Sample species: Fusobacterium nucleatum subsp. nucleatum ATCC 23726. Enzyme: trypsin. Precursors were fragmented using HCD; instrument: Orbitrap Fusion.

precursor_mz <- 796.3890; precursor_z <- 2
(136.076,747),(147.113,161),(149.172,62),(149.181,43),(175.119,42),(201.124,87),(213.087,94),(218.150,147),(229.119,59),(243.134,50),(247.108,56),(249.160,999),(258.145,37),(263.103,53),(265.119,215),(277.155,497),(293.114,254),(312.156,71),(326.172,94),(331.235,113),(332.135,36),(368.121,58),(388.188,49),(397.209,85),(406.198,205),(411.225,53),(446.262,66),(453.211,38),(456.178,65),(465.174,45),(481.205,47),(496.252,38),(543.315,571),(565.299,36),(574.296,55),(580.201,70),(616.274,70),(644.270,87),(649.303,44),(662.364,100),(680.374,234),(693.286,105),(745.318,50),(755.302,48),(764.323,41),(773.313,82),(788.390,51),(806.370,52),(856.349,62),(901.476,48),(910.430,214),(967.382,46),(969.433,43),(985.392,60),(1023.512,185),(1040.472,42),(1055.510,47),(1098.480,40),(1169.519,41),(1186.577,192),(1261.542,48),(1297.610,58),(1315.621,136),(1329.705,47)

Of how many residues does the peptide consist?
It contains 13 residues.

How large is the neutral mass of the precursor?
It is 1590.763 Da, since (m/z − 1.00728) × 2 gives that value.

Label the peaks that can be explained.
147.113 (y1 +K), 218.150 (y2 +A), 331.235 (y3 +I), 446.262 (y4 +D), 543.315 (y5 +P), 680.374 (y6 +H), 910.430 (y8 +DD), 1023.512 (y9 +L), 1186.577 (y10 +Y), 1315.621 (y11 +E), 277.155 (b2 +LY), 406.198 (b3 +E), 1261.542 (b10), 201.124 (y2-NH3), 662.364 (y6-H2O), 1297.610 (y11-H2O), 649.303 (y11-H2O^2), 388.188 (b3-H2O), 249.160 (a2), 213.087 (int. PD), 229.119 (int. LD), 265.119 (int. YE-CO), 293.114 (int. YE), 326.172 (int. PDI), 368.121 (int. DDH), 397.209 (int. PDIA), 456.178 (int. YEY), 465.174 (int. DDHP), 481.205 (int. LDDH), 136.076 (imm Y)

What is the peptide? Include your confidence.
LYEYLDDHPDIAK, 99%

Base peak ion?
Identity of m/z 249.160: a2 - the first 2 residues (LY), charge 1+, minus CO.

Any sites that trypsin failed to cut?
No.